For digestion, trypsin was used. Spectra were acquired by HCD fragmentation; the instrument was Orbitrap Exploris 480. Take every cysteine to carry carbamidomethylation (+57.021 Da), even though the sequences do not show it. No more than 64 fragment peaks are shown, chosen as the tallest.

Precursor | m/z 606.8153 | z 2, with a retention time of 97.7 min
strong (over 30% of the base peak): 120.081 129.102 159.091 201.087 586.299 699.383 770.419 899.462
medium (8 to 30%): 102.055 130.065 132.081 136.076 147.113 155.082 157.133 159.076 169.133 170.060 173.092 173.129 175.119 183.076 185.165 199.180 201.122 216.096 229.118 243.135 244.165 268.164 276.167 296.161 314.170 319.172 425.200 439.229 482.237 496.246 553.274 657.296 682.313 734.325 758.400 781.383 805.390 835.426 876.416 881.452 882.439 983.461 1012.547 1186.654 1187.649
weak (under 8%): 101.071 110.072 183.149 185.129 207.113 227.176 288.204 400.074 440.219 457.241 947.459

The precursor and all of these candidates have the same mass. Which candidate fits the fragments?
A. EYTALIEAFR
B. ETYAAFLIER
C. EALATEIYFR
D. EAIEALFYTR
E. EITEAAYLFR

D
How many b and y ions does each candidate match? 1 for A, 1 for B, 5 for C, 10 for D and 2 for E.

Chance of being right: 0.99
Assignments:
175.119,y1+
276.167,y2+
439.229,y3+
586.299,y4+
699.383,y5+
770.419,y6+
899.462,y7+
1012.547,y8+
201.087,b2+
314.170,b3+
881.452,y7-H2O+
882.439,y7-NH3+
183.076,b2-H2O+
296.161,b3-H2O+
425.200,b4-H2O+
102.055,a1+
173.092,a2+
157.133,internal AI-CO
185.129,internal AI
243.135,internal IE
120.081,immonium F
136.076,immonium Y